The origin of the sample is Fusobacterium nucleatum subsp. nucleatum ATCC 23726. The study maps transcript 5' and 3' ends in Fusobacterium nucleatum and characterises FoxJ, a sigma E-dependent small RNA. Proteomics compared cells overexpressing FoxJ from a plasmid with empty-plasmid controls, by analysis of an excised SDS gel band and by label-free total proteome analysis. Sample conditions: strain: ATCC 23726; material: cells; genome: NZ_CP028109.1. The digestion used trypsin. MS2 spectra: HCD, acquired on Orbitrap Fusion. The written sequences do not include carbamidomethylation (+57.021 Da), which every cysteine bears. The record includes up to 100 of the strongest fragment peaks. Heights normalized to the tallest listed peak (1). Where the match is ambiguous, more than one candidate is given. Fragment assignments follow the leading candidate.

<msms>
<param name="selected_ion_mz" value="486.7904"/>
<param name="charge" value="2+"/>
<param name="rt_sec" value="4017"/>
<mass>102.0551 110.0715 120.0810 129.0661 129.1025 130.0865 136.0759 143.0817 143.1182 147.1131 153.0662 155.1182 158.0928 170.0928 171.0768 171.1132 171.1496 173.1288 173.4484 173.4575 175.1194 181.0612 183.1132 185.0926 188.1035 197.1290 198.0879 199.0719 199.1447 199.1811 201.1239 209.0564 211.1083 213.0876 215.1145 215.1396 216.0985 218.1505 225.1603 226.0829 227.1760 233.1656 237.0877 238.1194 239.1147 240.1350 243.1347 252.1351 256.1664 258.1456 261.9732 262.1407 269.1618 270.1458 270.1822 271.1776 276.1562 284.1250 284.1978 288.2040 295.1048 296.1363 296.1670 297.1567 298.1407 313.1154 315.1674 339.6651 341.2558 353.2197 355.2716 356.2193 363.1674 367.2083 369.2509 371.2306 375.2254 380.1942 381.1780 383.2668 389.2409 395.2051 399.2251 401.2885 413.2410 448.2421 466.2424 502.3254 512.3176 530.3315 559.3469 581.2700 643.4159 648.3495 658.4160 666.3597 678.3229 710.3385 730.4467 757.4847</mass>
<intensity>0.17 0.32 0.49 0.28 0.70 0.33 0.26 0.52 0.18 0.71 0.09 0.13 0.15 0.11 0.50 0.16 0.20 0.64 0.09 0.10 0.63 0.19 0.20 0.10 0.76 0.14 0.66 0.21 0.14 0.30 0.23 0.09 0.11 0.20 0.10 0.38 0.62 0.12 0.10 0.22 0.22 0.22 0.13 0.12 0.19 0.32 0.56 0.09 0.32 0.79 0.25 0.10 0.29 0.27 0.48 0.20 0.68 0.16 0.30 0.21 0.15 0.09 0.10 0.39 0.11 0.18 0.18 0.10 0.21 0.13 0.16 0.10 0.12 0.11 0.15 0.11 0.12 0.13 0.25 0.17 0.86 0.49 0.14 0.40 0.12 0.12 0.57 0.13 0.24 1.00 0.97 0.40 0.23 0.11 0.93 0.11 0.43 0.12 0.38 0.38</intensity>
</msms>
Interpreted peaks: 147.1131 (y1 +K); 276.1562 (y2 +E); 389.2409 (y3 +L); 502.3254 (y4 +I); 559.3469 (y5 +G); 658.4160 (y6 +V); 757.4847 (y7 +V); 216.0985 (b2 +NT); 315.1674 (b3 +V); 129.1025 (y1-18); 130.0865 (y1-17); 258.1456 (y2-18); 371.2306 (y3-18); 198.0879 (b2-18); 199.0719 (b2-17); 297.1567 (b3-18); 298.1407 (b3-17); 188.1035 (a2); 256.1664 (internal VVG); 270.1822 (internal VGI); 284.1978 (internal GIL); 356.2193 (internal ILE); 369.2509 (internal VVGI); 383.2668 (internal VGIL); 413.2410 (internal GILE); 102.0551 (immonium E)
Likeliest peptide: NTVVGILEK
Posterior probability: 0.99
Close rivals: none
Modifications: none
Elemental formula: C43H77N11O14
Monoisotopic mass: 971.5651 Da
Precursor mass error: +1.1 ppm
Explained intensity: 39%
Protein: Ribonuclease R (rnr, D5RAL6)
Organism: Fusobacterium nucleatum
Neutral mass: 971.566 Da
Stretches of unproven order: N1-T2
Probable second peptide in the scan: ENSIELLR, charge 2, m/z 487.27; its peaks: 175.1194 (y1); 288.2040 (y2); 401.2885 (y3); 530.3315 (y4); 643.4159 (y5); 730.4467 (y6)